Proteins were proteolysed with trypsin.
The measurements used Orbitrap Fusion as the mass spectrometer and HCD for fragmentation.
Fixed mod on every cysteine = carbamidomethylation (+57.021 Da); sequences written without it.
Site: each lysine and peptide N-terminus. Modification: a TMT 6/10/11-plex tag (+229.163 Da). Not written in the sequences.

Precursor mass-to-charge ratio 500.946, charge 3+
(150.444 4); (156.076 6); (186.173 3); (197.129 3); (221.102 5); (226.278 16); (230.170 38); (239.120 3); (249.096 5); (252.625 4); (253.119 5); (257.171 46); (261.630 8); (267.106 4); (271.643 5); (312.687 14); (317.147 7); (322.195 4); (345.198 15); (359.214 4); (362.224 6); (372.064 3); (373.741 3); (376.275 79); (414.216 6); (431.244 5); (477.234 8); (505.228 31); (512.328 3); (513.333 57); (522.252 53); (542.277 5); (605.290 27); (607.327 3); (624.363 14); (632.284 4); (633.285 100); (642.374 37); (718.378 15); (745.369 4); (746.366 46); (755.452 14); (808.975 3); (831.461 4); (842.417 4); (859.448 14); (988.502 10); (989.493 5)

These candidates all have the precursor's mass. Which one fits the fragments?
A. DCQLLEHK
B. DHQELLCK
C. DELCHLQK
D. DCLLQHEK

(A)

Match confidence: almost certain
Fragment annotation: intact tag 230.170, internal-EH-H2O 249.096, y2 2+ 257.171, internal-EH 267.106, y3-H2O 2+ 312.687, b1 345.198, y1 376.275, a2 477.234, b2 505.228, y2 513.333, a3 605.290, y3-H2O 624.363, b3 633.285, y3 642.374, a4 718.378, b4 746.366, y4 755.452, a5 831.461, b5-NH3 842.417, b5 859.448, b6 988.502